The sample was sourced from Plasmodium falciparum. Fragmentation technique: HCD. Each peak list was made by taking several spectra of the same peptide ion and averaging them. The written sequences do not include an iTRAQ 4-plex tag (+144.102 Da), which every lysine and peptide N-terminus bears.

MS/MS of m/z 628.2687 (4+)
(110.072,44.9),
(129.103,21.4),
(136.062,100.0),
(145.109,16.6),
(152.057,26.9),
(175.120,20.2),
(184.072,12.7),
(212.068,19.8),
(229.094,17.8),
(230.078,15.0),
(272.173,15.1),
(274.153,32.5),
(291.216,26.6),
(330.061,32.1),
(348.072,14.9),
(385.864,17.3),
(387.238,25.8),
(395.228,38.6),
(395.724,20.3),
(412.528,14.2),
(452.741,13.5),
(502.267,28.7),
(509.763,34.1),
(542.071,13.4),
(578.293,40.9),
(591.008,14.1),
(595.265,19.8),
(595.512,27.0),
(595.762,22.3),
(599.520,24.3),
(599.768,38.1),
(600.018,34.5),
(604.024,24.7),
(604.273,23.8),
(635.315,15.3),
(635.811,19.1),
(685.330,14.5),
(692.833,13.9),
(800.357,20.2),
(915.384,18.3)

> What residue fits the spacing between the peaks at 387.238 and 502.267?
A difference of 115.029 is observed; it matches aspartate (D), residue mass 115.027.

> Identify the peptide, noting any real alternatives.
EIDS(ph)NDDNNNHNDNNNKR
Confidence: 0.99

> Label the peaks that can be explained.
110.072: immonium H
145.109: intact tag
175.120: y1
274.153: b1
385.864: y8+++
387.238: b2
395.228: y5++
395.724: y5++ isotope
452.741: y6++
502.267: b3
509.763: y7++
578.293: y8++
635.315: y9++
635.811: y9++ isotope
685.330: b5-H3PO4
800.357: b6-H3PO4
915.384: b7-H3PO4

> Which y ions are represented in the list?
y1, y5, y6, y7, y8 and y9.